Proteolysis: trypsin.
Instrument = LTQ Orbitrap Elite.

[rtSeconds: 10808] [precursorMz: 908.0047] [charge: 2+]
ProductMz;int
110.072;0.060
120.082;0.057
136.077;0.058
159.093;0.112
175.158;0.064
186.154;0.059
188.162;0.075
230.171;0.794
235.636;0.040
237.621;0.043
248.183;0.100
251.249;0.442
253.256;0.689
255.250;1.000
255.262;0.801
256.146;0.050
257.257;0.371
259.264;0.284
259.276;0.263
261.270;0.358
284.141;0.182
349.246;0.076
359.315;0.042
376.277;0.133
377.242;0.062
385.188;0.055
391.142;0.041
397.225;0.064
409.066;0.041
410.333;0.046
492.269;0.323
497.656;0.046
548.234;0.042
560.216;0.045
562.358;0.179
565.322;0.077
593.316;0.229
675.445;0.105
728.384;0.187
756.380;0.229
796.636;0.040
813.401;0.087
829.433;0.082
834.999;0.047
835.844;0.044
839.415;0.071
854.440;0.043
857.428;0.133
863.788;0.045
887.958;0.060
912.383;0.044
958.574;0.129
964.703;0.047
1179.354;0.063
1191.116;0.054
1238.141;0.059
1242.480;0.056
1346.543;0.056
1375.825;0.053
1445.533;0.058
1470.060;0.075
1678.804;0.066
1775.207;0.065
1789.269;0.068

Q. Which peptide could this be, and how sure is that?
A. (tmt)-FDTYTPWLWK(tmt) (secure)

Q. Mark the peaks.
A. imm. F (120.082), imm. Y (136.077), imm. W (159.093), tag ion (230.171), a1 (349.246), y1 (376.277), b1 (377.242), int. TPW (385.188), int. PWL (397.225), b2 (492.269), y2 (562.358), a3 (565.322), b3 (593.316), y3 (675.445), a4 (728.384), b4 (756.380), a5 (829.433), b5-H2O (839.415), b5 (857.428), y5 (958.574)